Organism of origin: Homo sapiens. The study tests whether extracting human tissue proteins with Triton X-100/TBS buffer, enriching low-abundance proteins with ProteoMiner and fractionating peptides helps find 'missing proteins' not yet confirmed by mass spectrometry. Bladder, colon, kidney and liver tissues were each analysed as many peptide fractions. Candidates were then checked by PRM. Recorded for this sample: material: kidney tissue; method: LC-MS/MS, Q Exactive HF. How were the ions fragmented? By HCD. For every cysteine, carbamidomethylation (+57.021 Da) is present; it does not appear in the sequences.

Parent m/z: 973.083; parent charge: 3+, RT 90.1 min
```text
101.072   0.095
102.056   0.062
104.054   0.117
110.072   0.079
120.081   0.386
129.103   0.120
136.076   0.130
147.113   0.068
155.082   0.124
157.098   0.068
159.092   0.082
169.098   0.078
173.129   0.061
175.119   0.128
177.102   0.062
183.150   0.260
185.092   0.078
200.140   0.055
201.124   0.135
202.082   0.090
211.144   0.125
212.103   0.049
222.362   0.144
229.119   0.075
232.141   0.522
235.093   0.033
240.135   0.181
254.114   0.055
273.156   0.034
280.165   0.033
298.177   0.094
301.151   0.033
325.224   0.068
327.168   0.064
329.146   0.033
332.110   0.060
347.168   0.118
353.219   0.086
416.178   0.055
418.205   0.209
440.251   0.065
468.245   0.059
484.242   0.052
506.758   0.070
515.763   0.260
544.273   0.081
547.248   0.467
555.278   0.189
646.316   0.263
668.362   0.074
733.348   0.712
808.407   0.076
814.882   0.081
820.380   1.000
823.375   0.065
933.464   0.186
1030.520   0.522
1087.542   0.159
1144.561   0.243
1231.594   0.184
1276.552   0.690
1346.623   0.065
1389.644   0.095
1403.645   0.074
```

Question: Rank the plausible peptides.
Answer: M(ox)CVGFLSGGVDSCQGDSGGPLSSVEADGR
Reliability: 99%
Next best: n/a

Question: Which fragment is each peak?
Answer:
101.072 → immonium Q
102.056 → immonium E
104.054 → immonium M
120.081 → immonium F
129.103 → internal-VG-CO
155.082 → internal-GP
157.098 → internal-VG
173.129 → internal-LS-CO
175.119 → y1
183.150 → internal-PL-CO
201.124 → internal-LS
202.082 → internal-SGG
211.144 → internal-PL
212.103 → internal-GGP
229.119 → internal-VE
232.141 → y2
280.165 → internal-PLS-H2O
298.177 → internal-PLS
301.151 → internal-SGGV
329.146 → internal-GGVD
347.168 → y3
418.205 → y4
506.758 → y10-H2O++
515.763 → y10++
544.273 → y11++
547.248 → y5
646.316 → y6
733.348 → y7
820.380 → y8
933.464 → y9
1030.520 → y10
1087.542 → y11
1144.561 → y12
1231.594 → y13
1346.623 → y14
1403.645 → y15

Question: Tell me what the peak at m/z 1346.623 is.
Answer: Ion y14 is the peak at m/z 1346.623: the last 14 residues (DSGGPLSSVEADGR), charge 1+.

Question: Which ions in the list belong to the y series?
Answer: y1, y2, y3, y4, y5, y6, y7, y8, y9, y10, y11, y12, y13, y14 and y15.

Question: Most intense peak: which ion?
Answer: The peak at m/z 820.380 is assigned to y8, which represents the last 8 residues (SSVEADGR), charge 1+.